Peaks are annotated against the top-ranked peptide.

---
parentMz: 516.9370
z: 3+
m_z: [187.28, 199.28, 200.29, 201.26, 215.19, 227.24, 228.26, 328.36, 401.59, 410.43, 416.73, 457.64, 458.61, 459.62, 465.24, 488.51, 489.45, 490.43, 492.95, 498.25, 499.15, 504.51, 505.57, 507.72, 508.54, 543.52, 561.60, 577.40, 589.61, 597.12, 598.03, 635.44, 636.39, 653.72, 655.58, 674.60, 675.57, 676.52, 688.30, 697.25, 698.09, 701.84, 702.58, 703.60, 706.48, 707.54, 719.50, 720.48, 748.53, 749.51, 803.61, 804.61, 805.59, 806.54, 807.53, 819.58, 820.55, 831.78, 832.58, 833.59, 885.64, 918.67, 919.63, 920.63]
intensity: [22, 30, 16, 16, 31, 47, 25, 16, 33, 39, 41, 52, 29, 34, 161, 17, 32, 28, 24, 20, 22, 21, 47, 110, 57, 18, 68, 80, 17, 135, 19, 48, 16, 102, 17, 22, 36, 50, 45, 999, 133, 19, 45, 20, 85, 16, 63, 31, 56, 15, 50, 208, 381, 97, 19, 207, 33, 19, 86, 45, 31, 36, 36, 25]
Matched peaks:
697.25 y12 2+
465.24 y12 3+
597.12 y10 2+
653.72 y11 2+
561.60 y9 2+
748.53 y6
635.44 y5
702.58 b7
410.43 b5-H2O
401.59 b8 2+
492.95 y8 2+
504.51 y4
703.60 b7 iso1
636.39 y5 iso1
749.51 y6 iso1
Peptide call: GVSLAHHVLMNQDK
Chance of being right: 0.99
Other candidates: none in contention
Modifications: none; Molecular formula: C66H109N21O20S; Monoisotopic mass: 1547.7878 Da; Mass error: +0.9 ppm; Matched intensity: 41%; Bond coverage: 9 of 13; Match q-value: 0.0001; Precursor neutral mass: 1547.789 Da; Residues the ladder does not order: G1-V2, N11-K14

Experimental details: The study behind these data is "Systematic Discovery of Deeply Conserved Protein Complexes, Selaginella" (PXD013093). Organism: Selaginella moellendorffii. Sample conditions: run type: fraction series; material: green tissue; extract: native protein extract, size exclusion chromatography; fraction: SEC fraction 26. The proteins were cleaved with trypsin. Acquisition instrument: Orbitrap Fusion Lumos. Low-resolution MS/MS; allow 0.5 m/z on fragment masses.